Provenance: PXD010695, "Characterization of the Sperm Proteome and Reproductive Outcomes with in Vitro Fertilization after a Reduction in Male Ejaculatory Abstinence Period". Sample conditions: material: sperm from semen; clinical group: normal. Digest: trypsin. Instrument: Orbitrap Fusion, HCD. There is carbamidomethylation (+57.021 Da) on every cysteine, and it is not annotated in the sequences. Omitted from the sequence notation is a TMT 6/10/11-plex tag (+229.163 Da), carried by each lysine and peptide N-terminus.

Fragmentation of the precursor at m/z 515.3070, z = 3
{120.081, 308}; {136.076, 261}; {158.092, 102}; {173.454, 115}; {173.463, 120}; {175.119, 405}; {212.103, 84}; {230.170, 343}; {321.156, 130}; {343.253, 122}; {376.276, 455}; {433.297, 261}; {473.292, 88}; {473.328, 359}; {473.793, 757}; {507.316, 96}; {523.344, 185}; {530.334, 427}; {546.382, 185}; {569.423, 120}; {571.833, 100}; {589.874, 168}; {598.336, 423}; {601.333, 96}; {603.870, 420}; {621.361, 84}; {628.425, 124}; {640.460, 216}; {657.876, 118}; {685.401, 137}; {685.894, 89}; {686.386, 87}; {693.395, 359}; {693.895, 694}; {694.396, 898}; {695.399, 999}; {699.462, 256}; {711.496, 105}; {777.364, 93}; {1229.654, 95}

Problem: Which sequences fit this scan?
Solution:
1) LKMDLFYR - 99%

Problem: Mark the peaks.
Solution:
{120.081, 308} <immonium F>; {136.076, 261} <immonium Y>; {158.092, 102} <y1-NH3>; {173.454, 115} <?>; {173.463, 120} <?>; {175.119, 405} <y1>; {212.103, 84} <?>; {230.170, 343} <tag ion>; {321.156, 130} <y2-NH3>; {343.253, 122} <b1>; {376.276, 455} <?>; {433.297, 261} <?>; {473.292, 88} <?>; {473.328, 359} <?>; {473.793, 757} <b4^2>; {507.316, 96} <?>; {523.344, 185} <?>; {530.334, 427} <b5^2>; {546.382, 185} <?>; {569.423, 120} <?>; {571.833, 100} <?>; {589.874, 168} <?>; {598.336, 423} <y4>; {601.333, 96} <y7^2>; {603.870, 420} <b6^2>; {621.361, 84} <?>; {628.425, 124} <?>; {640.460, 216} <?>; {657.876, 118} <?>; {685.401, 137} <b7^2>; {685.894, 89} <?>; {686.386, 87} <?>; {693.395, 359} <?>; {693.895, 694} <?>; {694.396, 898} <?>; {695.399, 999} <?>; {699.462, 256} <?>; {711.496, 105} <?>; {777.364, 93} <?>; {1229.654, 95} <?>

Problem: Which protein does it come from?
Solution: Adenylate kinase 8 (AK8, Q96MA6), residues 431 to 438.